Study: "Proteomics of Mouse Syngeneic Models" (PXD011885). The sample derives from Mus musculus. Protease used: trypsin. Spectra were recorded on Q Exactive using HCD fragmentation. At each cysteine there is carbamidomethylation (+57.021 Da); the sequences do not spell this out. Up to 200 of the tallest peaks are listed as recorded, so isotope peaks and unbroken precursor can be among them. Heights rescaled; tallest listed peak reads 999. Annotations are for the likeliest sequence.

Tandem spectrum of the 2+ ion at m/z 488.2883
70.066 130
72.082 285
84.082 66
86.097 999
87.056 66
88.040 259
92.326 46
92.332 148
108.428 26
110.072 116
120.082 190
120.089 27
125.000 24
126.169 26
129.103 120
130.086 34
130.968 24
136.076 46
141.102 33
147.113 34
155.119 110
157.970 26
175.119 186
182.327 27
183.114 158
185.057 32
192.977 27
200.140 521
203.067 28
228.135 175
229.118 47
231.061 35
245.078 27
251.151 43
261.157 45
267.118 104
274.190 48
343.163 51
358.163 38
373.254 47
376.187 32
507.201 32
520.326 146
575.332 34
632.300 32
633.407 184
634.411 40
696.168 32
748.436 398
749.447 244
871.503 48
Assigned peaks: y1 = 175.119, y2 = 274.190, y3 = 373.254, y4 = 520.326, y5 = 633.407, y6 = 748.436, b2 = 228.135, b3 = 343.163, a1 = 87.056, a2 = 200.140, LD internal = 229.118, DLF internal = 376.187, immonium V = 72.082, immonium L/I = 86.097, immonium D = 88.040, immonium F = 120.082, y5+i = 634.411
Match: NLDLFVVR - confident, 99%
PTMs: none
Monoisotopic mass: 974.5549 Da
Mass error: +7.3 ppm
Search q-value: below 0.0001
Protein match: Palmitoyltransferase ZDHHC21 (Zdhhc21, Q9D270)
Protein positions: 167-174
Observed mass: 974.562 Da